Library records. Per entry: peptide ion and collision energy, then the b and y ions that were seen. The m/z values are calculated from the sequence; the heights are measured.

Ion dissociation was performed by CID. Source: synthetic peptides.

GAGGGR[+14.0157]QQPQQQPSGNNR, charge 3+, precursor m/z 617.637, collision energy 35
322.659  110 "y6^2"
363.686  20 "b8^2"
403.205  10 "y3"
412.212  30 "b9^2"
450.718  30 "y8^2"
460.226  30 "y4"
470.247  20 "b6"
476.241  180 "b10^2"
540.271  290 "b11^2"
547.258  50 "y5"
563.273  480 "y10^2"
598.306  40 "b7"
604.300  979 "b12^2"
627.303  20 "y11^2"
644.311  999 "y6"
652.826  30 "b13^2"
691.332  10 "y12^2"
696.342  20 "b14^2"
726.364  390 "b8"
772.370  170 "y7"
804.901  20 "y14^2"
838.896  10 "b17^2"
861.923  50 "y16^2"
900.428  100 "y8"
951.476  70 "b10"
1079.534  20 "b11"
1125.540  30 "y10"
1207.593  40 "b12"

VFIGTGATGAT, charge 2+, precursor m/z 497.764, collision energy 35
247.144  936 "b2"
248.124  187 "y3"
349.172  437 "y4"
360.228  749 "b3"
417.250  187 "b4"
420.209  187 "y5"
477.230  999 "y6"
518.297  936 "b5"
575.319  125 "b6"
578.278  125 "y7"
635.299  999 "y8"
646.356  500 "b7"
747.404  374 "b8"
748.384  374 "y9"
804.425  125 "b9"
875.462  874 "b10"

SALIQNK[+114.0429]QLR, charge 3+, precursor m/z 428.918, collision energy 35
159.076  70 "b2"
175.119  10 "y1"
272.160  50 "b3"
288.203  20 "y2"
329.703  10 "y4^2"
385.245  30 "b4"
386.725  40 "y5^2"
416.262  40 "y3"
450.754  60 "y6^2"
507.296  220 "y7^2"
555.817  20 "b9^2"
563.838  999 "y8^2"
599.357  30 "y9^2"

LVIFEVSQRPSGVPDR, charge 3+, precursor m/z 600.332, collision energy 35
175.119  10 "y1"
213.160  90 "b2"
326.244  50 "b3"
364.190  40 "y7^2"
387.199  20 "y3"
442.241  90 "y8^2"
473.312  30 "b4"
506.270  160 "y9^2"
536.811  320 "b9^2"
543.289  30 "y5"
549.786  280 "y10^2"
585.338  60 "b10^2"
628.854  10 "b11^2"
630.321  20 "y6"
663.842  220 "y12^2"
701.423  90 "b6"
727.373  200 "y7"
737.376  480 "y13^2"
788.455  50 "b7"
793.918  999 "y14^2"
812.938  20 "b15^2"
843.452  20 "y15^2"
916.514  30 "b8"
1072.615  20 "b9"

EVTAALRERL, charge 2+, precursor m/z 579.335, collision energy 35
229.118  34 "b2"
288.203  138 "y2"
417.246  69 "y3"
513.788  999 "b9^2"
514.814  413 "y9^2"
741.425  103 "b7"
870.468  207 "b8"

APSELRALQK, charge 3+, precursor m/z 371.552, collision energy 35
169.097  84 "b2"
364.742  70 "y6^2"
385.172  28 "b4"
429.264  28 "y7^2"
472.780  999 "y8^2"
483.772  42 "b9^2"
521.306  380 "y9^2"

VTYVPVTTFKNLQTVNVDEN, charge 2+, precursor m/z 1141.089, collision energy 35
364.187  56 "b3"
377.130  70 "y3"
463.255  141 "b4"
476.199  56 "y4"
560.308  42 "b5"
590.242  591 "y5"
659.376  98 "b6"
689.310  98 "y6"
746.414  14 "b13^2"
760.424  42 "b7"
761.381  28 "y13^2"
790.358  239 "y7"
796.938  28 "b14^2"
846.472  56 "b15^2"
861.472  42 "b8"
903.493  197 "b16^2"
909.965  535 "y16^2"
918.416  183 "y8"
953.028  999 "b17^2"
959.499  183 "y17^2"
1008.540  98 "b9"
1010.541  155 "b18^2"
1031.500  70 "y9"
1041.031  14 "y18^2"
1075.062  239 "b19^2"
1250.678  70 "b11"
1273.638  141 "y11"
1363.762  295 "b12"
1420.707  127 "y12"
1491.821  549 "b13"
1521.754  113 "y13"
1592.868  169 "b14"
1622.802  141 "y14"
1691.937  999 "b15"
1805.980  98 "b16"
1818.923  450 "y16"
1905.048  42 "b17"

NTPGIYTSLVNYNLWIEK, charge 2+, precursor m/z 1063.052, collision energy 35
389.239  20 "y3"
575.319  50 "y4"
688.403  20 "y5"
802.446  40 "y6"
947.483  50 "b9"
955.507  999 "y16^2"
965.509  40 "y7"
1006.030  30 "y17^2"
1046.552  50 "b10"
1079.552  150 "y8"
1178.620  130 "y9"
1291.704  50 "y10"
1323.658  10 "b12"
1378.737  70 "y11"
1479.784  70 "y12"
1550.785  20 "b14"
1642.848  80 "y13"

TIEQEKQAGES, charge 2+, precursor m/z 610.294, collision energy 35
215.139  80 "b2"
235.092  20 "y2"
292.114  40 "y3"
344.182  60 "b3"
363.151  50 "y4"
464.740  20 "b8^2"
472.240  40 "b4"
491.210  40 "y5"
493.251  40 "b9^2"
503.228  160 "y9^2"
557.772  999 "b10^2"
559.770  10 "y10^2"
601.283  340 "b5"
619.305  120 "y6"
729.378  40 "b6"
748.347  90 "y7"
857.436  130 "b7"
876.406  130 "y8"
928.473  250 "b8"
985.495  90 "b9"
1005.448  280 "y9"
1114.537  10 "b10"

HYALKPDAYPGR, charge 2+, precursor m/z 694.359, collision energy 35
301.130  330 "b2"
329.193  40 "y3"
372.167  140 "b3"
452.238  20 "y8^2"
485.251  360 "b4"
492.257  30 "y4"
544.298  70 "y10^2"
563.294  500 "y5"
613.346  250 "b5"
625.830  649 "y11^2"
678.321  30 "y6"
775.373  999 "y7"
825.425  290 "b7"
896.462  20 "b8"
903.468  350 "y8"
1016.552  250 "y9"
1059.526  60 "b9"
1087.589  609 "y10"
1213.600  20 "b11"
1250.653  60 "y11"